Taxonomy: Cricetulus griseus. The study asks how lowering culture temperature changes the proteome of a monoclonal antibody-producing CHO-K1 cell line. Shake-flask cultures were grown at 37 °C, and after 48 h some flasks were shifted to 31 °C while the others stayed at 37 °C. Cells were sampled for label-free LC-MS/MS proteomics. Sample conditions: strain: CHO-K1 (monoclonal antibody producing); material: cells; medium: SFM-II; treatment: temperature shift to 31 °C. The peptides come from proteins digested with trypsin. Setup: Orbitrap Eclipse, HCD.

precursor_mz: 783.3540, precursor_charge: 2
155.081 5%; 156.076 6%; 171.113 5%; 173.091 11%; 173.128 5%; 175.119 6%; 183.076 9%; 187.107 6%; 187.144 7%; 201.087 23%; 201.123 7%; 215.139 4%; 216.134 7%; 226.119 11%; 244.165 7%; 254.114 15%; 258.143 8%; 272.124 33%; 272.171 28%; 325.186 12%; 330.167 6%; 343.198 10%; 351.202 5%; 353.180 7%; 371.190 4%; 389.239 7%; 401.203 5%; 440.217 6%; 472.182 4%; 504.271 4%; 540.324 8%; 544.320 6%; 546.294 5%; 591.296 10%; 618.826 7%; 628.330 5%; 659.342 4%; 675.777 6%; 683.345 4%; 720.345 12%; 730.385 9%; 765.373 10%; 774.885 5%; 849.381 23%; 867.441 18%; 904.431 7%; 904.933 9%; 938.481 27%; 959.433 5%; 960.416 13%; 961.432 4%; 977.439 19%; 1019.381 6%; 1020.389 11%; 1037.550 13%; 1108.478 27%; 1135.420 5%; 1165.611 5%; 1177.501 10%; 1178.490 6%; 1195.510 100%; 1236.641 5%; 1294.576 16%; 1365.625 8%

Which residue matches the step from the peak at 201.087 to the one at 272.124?
Here the gap is 71.037, a match for alanine (A) with its residue mass of 71.037.

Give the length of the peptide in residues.
Peptide length = 14 residues.

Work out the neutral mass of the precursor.
Result 1564.693 Da; calc: (m/z − 1.00728) × 2.

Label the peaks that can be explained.
y3 at 389.239; y4 at 504.271; y5 at 591.296; y6 at 720.345; y7 at 849.381; y8 at 977.439; y9 at 1108.478; y10 at 1195.510; y11 at 1294.576; y12 at 1365.625; b2 at 201.087; b3 at 272.124; b4 at 371.190; y2-H2O at 258.143; y8-H2O at 959.433; y8-NH3 at 960.416; y10-H2O at 1177.501; y10-NH3 at 1178.490; b2-H2O at 183.076; b3-H2O at 254.114; b4-H2O at 353.180; b5-H2O at 440.217; a2 at 173.091; a4 at 343.198; int. AV at 171.113; int. VS at 187.107

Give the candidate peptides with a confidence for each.
EAAVSMQEESDLEK
Certainty: 99%

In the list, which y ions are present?
y3, y4, y5, y6, y7, y8, y9, y10, y11 and y12.

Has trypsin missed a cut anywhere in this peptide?
No missed cleavages.